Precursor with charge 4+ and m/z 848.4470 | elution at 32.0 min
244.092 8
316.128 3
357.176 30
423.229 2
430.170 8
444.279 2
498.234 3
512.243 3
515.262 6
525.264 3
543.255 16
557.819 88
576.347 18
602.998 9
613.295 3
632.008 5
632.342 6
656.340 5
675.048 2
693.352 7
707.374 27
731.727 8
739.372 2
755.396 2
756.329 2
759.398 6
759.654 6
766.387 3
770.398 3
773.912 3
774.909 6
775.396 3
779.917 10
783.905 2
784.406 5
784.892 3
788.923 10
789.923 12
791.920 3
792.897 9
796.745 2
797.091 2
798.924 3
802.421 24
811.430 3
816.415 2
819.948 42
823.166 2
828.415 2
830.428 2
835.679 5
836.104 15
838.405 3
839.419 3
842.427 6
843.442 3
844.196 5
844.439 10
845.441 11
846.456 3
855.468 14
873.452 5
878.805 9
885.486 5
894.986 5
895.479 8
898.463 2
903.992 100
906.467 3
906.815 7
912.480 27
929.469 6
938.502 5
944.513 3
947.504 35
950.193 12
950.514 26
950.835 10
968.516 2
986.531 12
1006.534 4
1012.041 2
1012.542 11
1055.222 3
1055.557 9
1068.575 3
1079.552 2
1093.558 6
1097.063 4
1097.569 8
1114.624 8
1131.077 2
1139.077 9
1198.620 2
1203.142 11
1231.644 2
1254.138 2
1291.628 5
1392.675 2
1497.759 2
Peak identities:
| m/z | ion |
|---|---|
| 244.09 | int(NE) |
| 316.13 | int(EW) |
| 357.18 | b3 |
| 423.23 | y8^2 |
| 430.17 | int(NEW) |
| 444.28 | int(LTKT) |
| 512.24 | int(PDGNK) |
| 515.26 | a4 |
| 525.26 | int(PKPSD) |
| 543.26 | b4 |
| 557.82 | y10^2 |
| 576.35 | y5 |
| 603.00 | y17^3 |
| 632.01 | y18^3 |
| 632.34 | y18^3+i |
| 656.34 | b5 |
| 707.37 | y13^2 |
| 731.73 | y21^3 |
| 739.37 | b6-H2O |
| 783.91 | b14-H2O^2 |
| 792.90 | b14^2 |
| 802.42 | y23^3 |
| 811.43 | y15-NH3^2 |
| 819.95 | y15^2 |
| 828.42 | y8-NH3 |
| 836.10 | y24^3 |
| 844.20 | precursor-NH3^4 |
| 845.44 | y8 |
| 846.46 | y16-H2O^2 |
| 855.47 | y16^2 |
| 878.81 | y25^3 |
| 885.49 | b7 |
| 894.99 | y17-H2O^2 |
| 895.48 | y17-NH3^2 |
| 903.99 | y17^2 |
| 912.48 | y26^3 |
| 938.50 | y18-H2O^2 |
| 947.50 | y18^2 |
| 968.52 | b8-H2O |
| 986.53 | b8 |
| 1055.22 | y29^3 |
| 1055.56 | y29^3+i |
| 1068.58 | y20^2 |
| 1114.62 | y10 |
| 1139.08 | b21^2 |
| 1198.62 | b10 |
| 1203.14 | y23^2 |
| 1497.76 | b13 |
Match: INEWLTKTPDGNKSPAPKPSDLRPGDVSSKR
ID confidence: 99%
Close rivals: none found
Monoisotopic mass: 3389.7692 Da; Precursor error: -3.0 ppm; Cleavages seen: 17 of 30; Organism: Homo sapiens; Measured neutral mass: 3389.759 Da; Stretches of unproven order: I1-N2, P9-D10, N12-K13, P17-K18, P19-D21, L22-R23, P24-D26, V27-R31

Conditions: The sample was taken from Homo sapiens. Digestion protease: trypsin. Which fragmentation method? HCD.